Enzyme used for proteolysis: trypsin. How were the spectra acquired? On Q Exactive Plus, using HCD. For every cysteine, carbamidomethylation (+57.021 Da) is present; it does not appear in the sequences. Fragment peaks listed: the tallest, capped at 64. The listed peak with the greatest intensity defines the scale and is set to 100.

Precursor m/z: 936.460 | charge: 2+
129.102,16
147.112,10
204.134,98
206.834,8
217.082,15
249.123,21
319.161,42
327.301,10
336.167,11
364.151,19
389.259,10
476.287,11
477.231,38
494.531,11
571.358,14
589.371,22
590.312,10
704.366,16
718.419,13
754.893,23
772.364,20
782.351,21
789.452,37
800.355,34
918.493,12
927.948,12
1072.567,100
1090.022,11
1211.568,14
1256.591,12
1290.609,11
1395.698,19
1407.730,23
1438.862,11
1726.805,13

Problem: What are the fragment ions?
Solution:
- y11, 1072.567
- y2, 204.134
- y3, 319.161
- y5, 477.231
- b7, 800.355
- y15^2, 754.893
- y14, 1407.730
- b7-H2O, 782.351
- b2, 249.123
- a7, 772.364
- b3, 364.151
- b13, 1395.698
- y14^2, 704.366
- y1-H2O, 129.102
- internal DT, 217.082
- b11, 1211.568
- precursor-NH3^2, 927.948
- internal PTH, 336.167
- y6, 590.312
- y1, 147.112

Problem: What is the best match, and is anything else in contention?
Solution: TFDTPTHPNSLALSADGK
Certainty: very high
Other candidates: none found

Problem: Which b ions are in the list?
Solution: b2, b3, b7, b11 and b13.

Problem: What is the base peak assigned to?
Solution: The peak at m/z 1072.567 is the ion y11, which here means the last 11 residues (PNSLALSADGK), charge 1+.

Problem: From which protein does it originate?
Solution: Uncharacterized protein YncE (yncE, Q8X9X2), residues 309 to 326.